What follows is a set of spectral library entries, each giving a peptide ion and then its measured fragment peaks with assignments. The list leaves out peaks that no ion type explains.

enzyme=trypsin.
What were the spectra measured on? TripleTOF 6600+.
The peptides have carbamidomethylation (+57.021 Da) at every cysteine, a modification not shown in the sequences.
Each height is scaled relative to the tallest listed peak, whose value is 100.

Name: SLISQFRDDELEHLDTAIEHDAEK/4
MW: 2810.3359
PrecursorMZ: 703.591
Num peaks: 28
110.072 3 H immonium
120.082 3 F immonium
129.102 3 y1-H2O
173.128 88 a2
201.125 46 b2
300.143 3 y5^2+
314.206 10 b3
347.192 5 y3
462.219 5 y4
599.269 8 y5
600.287 6 b15^3+
728.323 10 y6
810.900 6 y14^2+
833.383 59 y21^3+
841.405 8 y7
912.450 11 y8
924.419 6 y16-NH3^2+
947.501 5 b8
976.958 5 b17-H2O^2+
985.978 8 b17^2+
1013.500 5 y9
1128.515 13 y10
1133.517 5 y19-NH3^2+
1191.553 3 b10
1433.681 5 b12
1798.861 5 b15
2593.213 6 y22-H2O
2611.228 100 y22
Estimated confidence: 0.99